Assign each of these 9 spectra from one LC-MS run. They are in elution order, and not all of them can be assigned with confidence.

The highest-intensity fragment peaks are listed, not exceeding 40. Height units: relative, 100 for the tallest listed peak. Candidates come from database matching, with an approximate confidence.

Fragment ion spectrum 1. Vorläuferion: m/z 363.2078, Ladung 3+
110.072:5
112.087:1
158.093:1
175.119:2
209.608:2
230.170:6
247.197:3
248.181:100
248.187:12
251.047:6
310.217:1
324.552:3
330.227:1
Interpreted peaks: -
Putative peptide: not identified
Observed mass: 1086.602 Da

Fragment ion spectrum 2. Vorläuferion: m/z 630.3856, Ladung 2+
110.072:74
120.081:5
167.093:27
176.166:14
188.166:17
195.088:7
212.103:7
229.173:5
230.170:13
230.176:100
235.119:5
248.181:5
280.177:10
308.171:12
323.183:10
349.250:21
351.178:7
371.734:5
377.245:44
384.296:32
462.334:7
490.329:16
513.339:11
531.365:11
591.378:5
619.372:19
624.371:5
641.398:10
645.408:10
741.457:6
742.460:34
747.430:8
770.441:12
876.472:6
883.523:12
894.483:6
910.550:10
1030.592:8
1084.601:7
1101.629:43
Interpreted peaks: -
Putative peptide: no reliable match
Observed mass: 1258.757 Da

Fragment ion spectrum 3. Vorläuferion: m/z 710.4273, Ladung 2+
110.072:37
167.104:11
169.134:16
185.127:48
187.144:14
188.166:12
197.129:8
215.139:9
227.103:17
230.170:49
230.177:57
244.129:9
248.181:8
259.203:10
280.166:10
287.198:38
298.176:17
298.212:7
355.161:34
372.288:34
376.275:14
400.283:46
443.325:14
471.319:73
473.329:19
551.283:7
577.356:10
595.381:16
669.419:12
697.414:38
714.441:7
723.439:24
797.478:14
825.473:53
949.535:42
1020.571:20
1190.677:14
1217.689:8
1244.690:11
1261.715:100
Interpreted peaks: -
Putative peptide: unidentified
Observed mass: 1418.840 Da

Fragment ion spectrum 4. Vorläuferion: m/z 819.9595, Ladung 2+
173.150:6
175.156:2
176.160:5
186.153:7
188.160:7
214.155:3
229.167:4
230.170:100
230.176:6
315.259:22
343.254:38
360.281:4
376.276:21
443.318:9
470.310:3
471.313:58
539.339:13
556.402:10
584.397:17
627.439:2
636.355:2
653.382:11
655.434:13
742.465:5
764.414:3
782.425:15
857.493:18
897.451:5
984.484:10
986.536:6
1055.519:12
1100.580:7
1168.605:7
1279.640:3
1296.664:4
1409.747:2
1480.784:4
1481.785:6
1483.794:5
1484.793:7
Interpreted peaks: y1 +K[+229.1629] (376.276), y2 +Y (539.339), y3 +N (653.382), y4 +E (782.425), y5 +D (897.451), y6 +S (984.484), y7 +A (1055.519), y8 +I (1168.605), y9 +Q (1296.664), b1 +[+229.1629]-L (343.254), b2 +Q (471.313), b3 +I (584.397), b4 +A (655.434), b5 +S (742.465), b6 +D (857.493), b7 +E (986.536), b8 +N (1100.580), y3-17 (636.355), y4-18 (764.414), y9-17 (1279.640), a1 (315.259), a2 (443.318), a3 (556.402), a4 (627.439), tag ion (230.170)
Putative peptide: [+229.1629]-LQIASDENYK[+229.1629] (confidence 0.99)
Modifications: a TMT 6/10/11-plex tag on the N-terminus and a TMT 6/10/11-plex tag on K10
Intensity explained: 85%
Observed mass: 1637.904 Da
Order taken from the database: none

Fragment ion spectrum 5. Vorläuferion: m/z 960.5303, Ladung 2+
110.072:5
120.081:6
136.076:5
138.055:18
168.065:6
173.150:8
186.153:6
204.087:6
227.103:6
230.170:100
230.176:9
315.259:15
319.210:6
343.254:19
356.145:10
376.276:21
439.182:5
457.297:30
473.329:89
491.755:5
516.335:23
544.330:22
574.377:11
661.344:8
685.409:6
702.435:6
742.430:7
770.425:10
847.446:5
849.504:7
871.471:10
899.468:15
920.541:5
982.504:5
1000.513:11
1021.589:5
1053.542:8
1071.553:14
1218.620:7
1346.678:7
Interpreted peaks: y1 +K[+229.1629] (376.276), y2 +P (473.329), y3 +T (574.377), y4 +Q (702.435), y5 +F (849.504), y6 +A (920.541), y7 +T (1021.589), b1 +[+229.1629]-L (343.254), b2 +N (457.297), b3 +S (544.330), b5 +PE (770.425), b6 +E (899.468), b7 +T (1000.513), b8 +A (1071.553), b9 +F (1218.620), b10 +Q (1346.678), y4-17 (685.409), b7-18 (982.504), b8-18 (1053.542), a1 (315.259), a3 (516.335), a5 (742.430), a6 (871.471), PE internal (227.103), PEE internal (356.145), immonium F (120.081), tag ion (230.170)
Putative peptide: [+229.1629]-LNSPEETAFQTPK[+229.1629] (confidence 0.99)
Modifications: a TMT 6/10/11-plex tag on the N-terminus and a TMT 6/10/11-plex tag on K13
Intensity explained: 84%
Observed mass: 1919.046 Da
Order taken from the database: P4-E5

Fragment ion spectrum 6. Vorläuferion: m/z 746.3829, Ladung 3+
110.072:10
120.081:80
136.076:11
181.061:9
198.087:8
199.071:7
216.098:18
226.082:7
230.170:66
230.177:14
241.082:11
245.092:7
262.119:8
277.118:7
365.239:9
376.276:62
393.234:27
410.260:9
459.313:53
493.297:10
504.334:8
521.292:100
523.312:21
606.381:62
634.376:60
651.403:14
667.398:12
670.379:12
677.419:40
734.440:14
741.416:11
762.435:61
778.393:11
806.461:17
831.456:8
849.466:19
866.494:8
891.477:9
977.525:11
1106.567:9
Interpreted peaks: y1 +K[+229.1629] (376.276), y2 +M[+15.9949] (523.312), y3 +F (670.379), y4 +A (741.416), b1 +[+229.1629]-Y (393.234), b2 +Q (521.292), b3 +L (634.376), b4 +Q (762.435), b5 +S (849.466), b6 +Q (977.525), b7 +E (1106.567), y2-64 (459.313), y4-64 (677.419), y5-64 (806.461), b5-18 (831.456), a1 (365.239), a2 (493.297), a3 (606.381), a4 (734.440), QS-18 internal (198.087), QS internal (216.098), NF internal (262.119), FE internal (277.118), immonium F (120.081), immonium Y (136.076), tag ion (230.170)
Putative peptide: [+229.1629]-YQLQSQENFEAFM[+15.9949]K[+229.1629] (confidence 0.99)
Modifications: a TMT 6/10/11-plex tag on the N-terminus, oxidation on M13 and a TMT 6/10/11-plex tag on K14
Intensity explained: 85%
Observed mass: 2236.127 Da
Order taken from the database: N8-E10

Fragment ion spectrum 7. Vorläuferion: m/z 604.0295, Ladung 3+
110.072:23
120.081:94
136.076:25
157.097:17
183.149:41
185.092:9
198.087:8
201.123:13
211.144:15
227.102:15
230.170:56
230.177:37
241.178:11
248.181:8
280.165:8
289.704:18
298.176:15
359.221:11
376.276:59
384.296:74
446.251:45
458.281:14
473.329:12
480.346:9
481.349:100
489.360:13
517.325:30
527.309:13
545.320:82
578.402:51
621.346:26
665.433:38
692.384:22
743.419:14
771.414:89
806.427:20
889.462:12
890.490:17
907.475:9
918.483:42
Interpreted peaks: -
Putative peptide: no reliable match
Observed mass: 1809.067 Da

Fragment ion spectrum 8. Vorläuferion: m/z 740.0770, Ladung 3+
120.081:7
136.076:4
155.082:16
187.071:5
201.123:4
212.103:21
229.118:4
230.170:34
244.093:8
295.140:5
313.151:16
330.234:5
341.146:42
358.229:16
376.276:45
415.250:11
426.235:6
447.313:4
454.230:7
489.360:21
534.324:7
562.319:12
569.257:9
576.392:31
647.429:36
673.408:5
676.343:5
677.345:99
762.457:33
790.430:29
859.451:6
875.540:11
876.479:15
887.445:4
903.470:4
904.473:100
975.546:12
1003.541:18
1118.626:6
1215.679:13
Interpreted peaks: y1 +K[+229.1629] (376.276), y2 +L (489.360), y3 +S (576.392), y4 +A (647.429), y5 +D (762.457), y6 +I (875.540), y9 +GGE (1118.626), y10 +P (1215.679), b1 +[+229.1629]-Q (358.229), b2 +G (415.250), b3 +F (562.319), b4 +D (677.345), b5 +L (790.430), b6 +N (904.473), b7 +V (1003.541), b6-17 (887.445), a1 (330.234), a3 (534.324), a6 (876.479), a7 (975.546), PG internal (155.082), GE internal (187.071), SL internal (201.123), PGG internal (212.103), DL internal (229.118), GGE internal (244.093), PGGE internal (341.146), PGGEI internal (454.230), PGGEID internal (569.257), immonium F (120.081), tag ion (230.170)
Putative peptide: [+229.1629]-QGFDLNVPGGEIDASLK[+229.1629] (confidence 0.99)
Modifications: a TMT 6/10/11-plex tag on the N-terminus and a TMT 6/10/11-plex tag on K17
Intensity explained: 93%
Observed mass: 2217.209 Da
Order taken from the database: G9-E11

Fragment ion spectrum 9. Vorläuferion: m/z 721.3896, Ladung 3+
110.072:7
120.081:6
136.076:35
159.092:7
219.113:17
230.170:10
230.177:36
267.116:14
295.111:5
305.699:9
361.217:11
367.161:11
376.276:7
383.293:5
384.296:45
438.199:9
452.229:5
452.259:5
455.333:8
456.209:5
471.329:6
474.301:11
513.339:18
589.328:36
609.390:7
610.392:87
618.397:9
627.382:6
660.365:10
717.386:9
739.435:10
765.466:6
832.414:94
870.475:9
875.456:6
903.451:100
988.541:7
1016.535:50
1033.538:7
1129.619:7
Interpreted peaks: -
Putative peptide: none found
Observed mass: 2161.147 Da

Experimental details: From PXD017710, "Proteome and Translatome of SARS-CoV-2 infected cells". Organism of origin: Homo sapiens. Human cells were infected with SARS-CoV-2 and their proteome and translatome were profiled at 2, 6, 10 and 24 hours after infection. Samples were multiplexed with TMT labelling, with a bridge channel of control sample, and the pooled multiplex was fractionated by high-pH reversed-phase chromatography. Sample conditions: run type: fraction series; material: cells; fraction: 4. Digestion of the proteins employed trypsin. The measurements used Q Exactive HF as the mass spectrometer and HCD for fragmentation.